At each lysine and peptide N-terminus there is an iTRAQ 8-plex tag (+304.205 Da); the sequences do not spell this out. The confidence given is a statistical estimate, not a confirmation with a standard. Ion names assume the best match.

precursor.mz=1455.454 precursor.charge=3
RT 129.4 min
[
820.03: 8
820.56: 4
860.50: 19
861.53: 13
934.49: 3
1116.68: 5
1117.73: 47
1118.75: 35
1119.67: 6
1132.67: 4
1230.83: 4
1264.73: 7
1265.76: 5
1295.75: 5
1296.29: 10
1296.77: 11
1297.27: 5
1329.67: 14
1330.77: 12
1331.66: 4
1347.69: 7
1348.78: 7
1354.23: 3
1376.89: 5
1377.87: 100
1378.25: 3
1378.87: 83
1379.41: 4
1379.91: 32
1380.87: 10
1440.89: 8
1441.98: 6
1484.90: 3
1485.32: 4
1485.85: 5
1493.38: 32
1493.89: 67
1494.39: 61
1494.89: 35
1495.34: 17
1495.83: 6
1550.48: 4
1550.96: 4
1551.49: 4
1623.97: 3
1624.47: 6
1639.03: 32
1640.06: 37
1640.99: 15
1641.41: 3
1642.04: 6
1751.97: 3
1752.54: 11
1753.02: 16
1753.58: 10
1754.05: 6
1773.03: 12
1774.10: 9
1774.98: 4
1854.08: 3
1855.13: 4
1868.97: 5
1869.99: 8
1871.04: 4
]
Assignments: y14^2 (820.03) | b6 (860.50) | b6+i (861.53) | y9 (1117.73) | y9+i (1118.75) | y10 (1230.83) | b10 (1264.73) | b10+i (1265.76) | y25^2 (1295.75) | b26-H2O^2 (1354.23) | b11 (1377.87) | y12 (1440.89) | y12+i (1441.98) | y29-H2O^2 (1484.90) | y29^2 (1493.89) | y30^2 (1550.48) | b31^2 (1623.97) | y14 (1639.03) | y14+i (1640.06) | y34^2 (1752.54)
First choice: ASPATQPPPLLPPSN[Deamidated]PGPDATVVGSAPTPLLPPSATAAAK with an M+1 precursor [0.55] / ASPATQ[Deamidated]PPPLLPPSN[Deamidated]PGPDATVVGSAPTPLLPPSATAAAK [0.15]
Either deamidation, or the instrument picked a heavier isotope.
Observed mass: 4363.340 Da (M+1 peak)

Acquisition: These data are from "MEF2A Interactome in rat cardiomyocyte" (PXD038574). The analysed material came from Rattus norvegicus. Recorded for this sample: strain: Sprague Dawley; material: primary neonatal cardiomyocytes; treatment: anti-Flag immunoprecipitation; medium: DMEM/F12 with 10% fetal bovine serum; mixed conditions: 3 Flag-MEF2A transfected and 3 non-transfected control IPs. Proteins were subjected to digestion with trypsin. How were the spectra acquired? On Orbitrap Fusion, using CID. Fragment masses are of low resolution, good to about 0.5 m/z.